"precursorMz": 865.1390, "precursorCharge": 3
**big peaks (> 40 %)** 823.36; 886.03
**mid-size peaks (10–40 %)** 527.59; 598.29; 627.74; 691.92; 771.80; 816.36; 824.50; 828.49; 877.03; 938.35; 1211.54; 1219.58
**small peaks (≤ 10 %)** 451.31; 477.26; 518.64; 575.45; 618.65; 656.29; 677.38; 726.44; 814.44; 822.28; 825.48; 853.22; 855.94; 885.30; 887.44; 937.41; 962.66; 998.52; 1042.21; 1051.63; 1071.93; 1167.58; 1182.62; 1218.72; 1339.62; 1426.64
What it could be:
  [+304.2071]-AAQIGAHTLSGAC[+57.0215]LDPGAFK[+304.2071] (almost certain, 99%)
Mods: a TMTpro tag on the N-terminus, carbamidomethylation on C13 and a TMTpro tag on K20
Elemental formula: C102[13C]14H187N27[15N]4O33S
Precursor mass error: -1.1 ppm
Explained intensity: 83%
Backbone bonds with an ion: 13 of 19
Source protein: Electron transfer flavoprotein-ubiquinone oxidoreductase, mitochondrial (ETFDH, Q16134)
Protein positions: 106-125
Labelled peaks:
ion	m/z
y1	451.31
b7 2+	477.26
b8 2+	527.59
b3 or b9-H2O 2+	575.45
y2	598.29
b10 2+	627.74
b11 2+	656.29
b12 2+	691.92
y4	726.44
b13 2+	771.80
b6	816.36
y5	823.36
y5 M+1	824.50
b14 2+	828.49
b15-H2O 2+	877.03
b15 2+	886.03
y6	938.35
b18 2+	998.52
y7	1051.63
b19 2+	1071.93
b9	1167.58
y8	1211.54
y10	1339.62
y11	1426.64

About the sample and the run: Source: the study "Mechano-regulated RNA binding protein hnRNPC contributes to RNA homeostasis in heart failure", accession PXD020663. Origin (species): Homo sapiens. Protease for the digest: trypsin. Fragmentation was carried out by CID, with Orbitrap Fusion Lumos as the instrument. Low-resolution MS/MS; allow 0.5 m/z on fragment masses.